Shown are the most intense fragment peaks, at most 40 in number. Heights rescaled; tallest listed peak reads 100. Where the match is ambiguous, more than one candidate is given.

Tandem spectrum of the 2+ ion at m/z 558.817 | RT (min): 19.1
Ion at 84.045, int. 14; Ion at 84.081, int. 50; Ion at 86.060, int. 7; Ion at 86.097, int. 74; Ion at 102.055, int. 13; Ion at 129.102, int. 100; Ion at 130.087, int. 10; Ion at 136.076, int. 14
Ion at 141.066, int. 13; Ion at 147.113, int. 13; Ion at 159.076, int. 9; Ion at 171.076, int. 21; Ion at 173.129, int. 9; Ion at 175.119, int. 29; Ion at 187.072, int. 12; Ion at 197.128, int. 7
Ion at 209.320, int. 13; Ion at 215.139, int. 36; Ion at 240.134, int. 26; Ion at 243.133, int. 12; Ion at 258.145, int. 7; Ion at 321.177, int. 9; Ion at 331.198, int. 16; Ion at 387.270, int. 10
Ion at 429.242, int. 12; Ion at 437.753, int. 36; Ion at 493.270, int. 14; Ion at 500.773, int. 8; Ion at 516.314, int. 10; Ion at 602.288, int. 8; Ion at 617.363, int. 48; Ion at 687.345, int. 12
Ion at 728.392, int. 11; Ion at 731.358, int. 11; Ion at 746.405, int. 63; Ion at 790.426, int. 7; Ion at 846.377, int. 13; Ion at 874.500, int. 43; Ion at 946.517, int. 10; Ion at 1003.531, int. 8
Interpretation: LEKETEVLR, secure
Calculated mass: 1115.6186 Da
Share of listed intensity explained: 62%
Cleavages seen: 7 of 8
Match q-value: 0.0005
Precursor neutral mass: 1115.619 Da
Stretches of unproven order: V7-L8
Marked peaks: 175.119 (y1); 387.270 (y3); 516.314 (y4); 617.363 (y5); 746.405 (y6); 874.500 (y7); 437.753 (y7^2); 1003.531 (y8); 243.133 (b2); 728.392 (y6-H2O); 429.242 (y7-NH3^2); 493.270 (y8-H2O^2); 215.139 (a2); 240.134 (int(EK-H2O)); 258.145 (int(EK)); 84.045 (imm(E-H2O)); 84.081 (imm(K-NH3)); 86.097 (imm(L/I)); 102.055 (imm(E))

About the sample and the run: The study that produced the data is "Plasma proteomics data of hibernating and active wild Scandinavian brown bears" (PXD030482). organism=Ursus arctos arctos. The sample: material: blood plasma (EDTA); extract: 50K MWCO filter permeate. The proteins were cleaved with trypsin. The instrument was Q Exactive HF, and the fragmentation method was HCD.